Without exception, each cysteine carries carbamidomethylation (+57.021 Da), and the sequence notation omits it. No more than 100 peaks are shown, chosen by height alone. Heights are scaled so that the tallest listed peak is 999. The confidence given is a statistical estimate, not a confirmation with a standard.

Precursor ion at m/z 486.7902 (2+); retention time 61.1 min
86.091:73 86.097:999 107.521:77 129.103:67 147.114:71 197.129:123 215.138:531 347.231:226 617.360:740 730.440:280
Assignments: 86.097 L/I immonium, 129.103 y1-18, 147.114 y1, 215.138 a2, 347.231 y3, 617.360 y6, 730.440 y7
Plausible peptides:
  ELIGNVSLK (99%)
Monoisotopic mass: 971.5651 Da
Precursor mass error: +0.7 ppm
Bond coverage: 4 of 8
Measured neutral mass: 971.566 Da

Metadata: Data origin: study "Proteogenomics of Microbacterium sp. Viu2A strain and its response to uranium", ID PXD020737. organism=Microbacterium sp. The sample: strain: Viu2A. The proteins had been digested by trypsin. Spectra were acquired on Q Exactive HF.